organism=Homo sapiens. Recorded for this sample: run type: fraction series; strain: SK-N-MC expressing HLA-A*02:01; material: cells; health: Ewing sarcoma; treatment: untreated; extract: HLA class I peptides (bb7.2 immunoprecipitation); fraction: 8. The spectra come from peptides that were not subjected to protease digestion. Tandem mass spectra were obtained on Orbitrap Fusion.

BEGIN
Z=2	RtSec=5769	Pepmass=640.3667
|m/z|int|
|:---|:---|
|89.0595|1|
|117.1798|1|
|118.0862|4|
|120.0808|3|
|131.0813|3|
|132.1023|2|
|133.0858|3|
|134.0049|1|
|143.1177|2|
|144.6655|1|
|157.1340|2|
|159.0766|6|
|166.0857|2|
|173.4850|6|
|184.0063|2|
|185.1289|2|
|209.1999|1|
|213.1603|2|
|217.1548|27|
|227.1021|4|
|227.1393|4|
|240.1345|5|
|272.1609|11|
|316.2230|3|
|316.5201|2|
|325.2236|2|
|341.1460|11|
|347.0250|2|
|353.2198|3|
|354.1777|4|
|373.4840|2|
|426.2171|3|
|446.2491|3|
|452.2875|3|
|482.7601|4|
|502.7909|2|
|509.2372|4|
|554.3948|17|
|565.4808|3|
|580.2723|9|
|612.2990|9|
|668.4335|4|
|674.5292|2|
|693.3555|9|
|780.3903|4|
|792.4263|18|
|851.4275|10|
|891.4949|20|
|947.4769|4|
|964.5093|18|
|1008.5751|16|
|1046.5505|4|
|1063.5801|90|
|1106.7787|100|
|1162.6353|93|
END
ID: SALPENPAALVVV (0.99)
Modifications: none | Elemental formula: C58H98N14O18 | Mass error: +0.4 ppm | Explained intensity: 46% | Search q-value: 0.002 | Protein match: C-type mannose receptor 2 (MRC2, Q9UBG0) | Location: 1406-1418 | Stretches of unproven order: S1-A2, P4-N6, P7-A8
Annotated peaks:
m/z 118.0862: y1
m/z 131.0813: a2
m/z 157.1340: AL-CO internal
m/z 159.0766: b2
m/z 185.1289: AL internal
m/z 213.1603: LV internal
m/z 217.1548: y2
m/z 227.1021: PE internal
m/z 240.1345: PAA internal
m/z 272.1609: b3
m/z 316.2230: y3
m/z 341.1460: PEN internal
m/z 353.2198: PAAL internal
m/z 354.1777: NPAA internal
m/z 452.2875: PAALV internal
m/z 509.2372: PENPA internal
m/z 580.2723: PENPAA internal
m/z 612.2990: b6
m/z 668.4335: y7
m/z 780.3903: b8
m/z 851.4275: b9
m/z 947.4769: b10-NH3
m/z 964.5093: b10
m/z 1008.5751: y10
m/z 1046.5505: b11-NH3
m/z 1063.5801: b11